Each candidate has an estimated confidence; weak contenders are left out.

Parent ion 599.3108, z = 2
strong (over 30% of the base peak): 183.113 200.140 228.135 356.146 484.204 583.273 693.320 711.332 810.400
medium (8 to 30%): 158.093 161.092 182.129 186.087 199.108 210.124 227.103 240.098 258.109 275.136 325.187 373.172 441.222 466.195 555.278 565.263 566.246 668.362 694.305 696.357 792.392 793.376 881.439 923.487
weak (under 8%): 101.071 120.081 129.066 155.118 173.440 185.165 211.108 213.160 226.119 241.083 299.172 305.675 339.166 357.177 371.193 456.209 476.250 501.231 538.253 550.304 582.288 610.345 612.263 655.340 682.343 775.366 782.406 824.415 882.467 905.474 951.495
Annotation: 161.092: y2 | 275.136: y3 | 228.135: b2 | 325.187: b3 | 583.273: b5 | 711.332: b6 | 810.400: b7 | 923.487: b8 | 258.109: y3-NH3 | 371.193: y4-NH3 | 210.124: b2-H2O | 211.108: b2-NH3 | 565.263: b5-H2O | 566.246: b5-NH3 | 693.320: b6-H2O | 694.305: b6-NH3 | 792.392: b7-H2O | 793.376: b7-NH3 | 905.474: b8-H2O | 101.071: a1 | 200.140: a2 | 555.278: a5 | 782.406: a7 | 158.093: internal NA-CO | 185.165: internal VL-CO | 186.087: internal NA | 199.108: internal PE-CO | 213.160: internal VL | 227.103: internal PE | 299.172: internal LNA | 339.166: internal EQV-H2O | 356.146: internal PEE | 357.177: internal EQV | 484.204: internal PEEQ | 696.357: internal PEEQVL
Rank 1: QVPEEQVLNAA
ID confidence: near certain, 99%
Molecular formula: C51H84N14O19
Intensity explained: 78%
Bond coverage: 7 of 10
Source protein: Protein phosphatase 1 regulatory subunit 35 (PPP1R35, Q8TAP8)
Organism: Homo sapiens
Precursor neutral mass: 1196.607 Da

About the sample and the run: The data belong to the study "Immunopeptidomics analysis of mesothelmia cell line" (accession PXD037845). Sample from Homo sapiens. Note that the peptides were measured with no protease digestion. These spectra were measured on Orbitrap Fusion.